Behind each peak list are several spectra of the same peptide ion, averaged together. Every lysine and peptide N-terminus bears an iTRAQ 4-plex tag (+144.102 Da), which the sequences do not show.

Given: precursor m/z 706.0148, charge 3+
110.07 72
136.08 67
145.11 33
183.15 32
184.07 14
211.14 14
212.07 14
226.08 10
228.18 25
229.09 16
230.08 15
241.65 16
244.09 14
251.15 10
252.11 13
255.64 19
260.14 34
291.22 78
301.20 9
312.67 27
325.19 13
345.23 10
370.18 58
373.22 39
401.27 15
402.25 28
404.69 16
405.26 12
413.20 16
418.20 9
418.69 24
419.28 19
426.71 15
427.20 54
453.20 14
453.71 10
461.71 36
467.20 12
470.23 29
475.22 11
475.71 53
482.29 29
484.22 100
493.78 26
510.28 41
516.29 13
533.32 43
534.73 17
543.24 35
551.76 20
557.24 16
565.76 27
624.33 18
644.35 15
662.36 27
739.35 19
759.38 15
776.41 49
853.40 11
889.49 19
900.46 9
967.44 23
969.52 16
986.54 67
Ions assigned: 291.22 is y1, 419.28 is y2, 533.32 is y3, 662.36 is y4, 776.41 is y5, 889.49 is y6, 986.54 is y7, 493.78 is y7^2, 260.14 is b1, 373.22 is b2, 510.28 is b3, 255.64 is b3^2, 624.33 is b4, 312.67 is b4^2, 739.35 is b5, 370.18 is b5^2, 853.40 is b6, 427.20 is b6^2, 967.44 is b7, 484.22 is b7^2, 565.76 is b8^2, 401.27 is y2-H2O, 402.25 is y2-NH3, 516.29 is y3-NH3, 644.35 is y4-H2O, 759.38 is y5-NH3, 969.52 is y7-NH3, 418.20 is b6-H2O^2, 418.69 is b6-NH3^2, 475.22 is b7-H2O^2, 475.71 is b7-NH3^2, 557.24 is b8-NH3^2, 345.23 is a2, 482.29 is a3, 183.15 is PL-CO internal, 211.14 is PL internal, 226.08 is NE-H2O internal, 229.09 is NN internal, 230.08 is ND internal, 244.09 is NE internal, 251.15 is IH internal, 252.11 is HN internal, 325.19 is PLN internal, 110.07 is imm(H), 136.08 is imm(Y), 145.11 is intact tag
Candidates, best first:
- DIHNDNNYPLNENQK: confident, 99%
Modifications: only the fixed ones | Elemental formula: C84[13C]6H138N26[15N]2O31 | Calculated mass: 2115.0225 Da | Residues whose order the peaks leave open: none

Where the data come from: The sample was taken from Plasmodium falciparum. Fragmentation | HCD.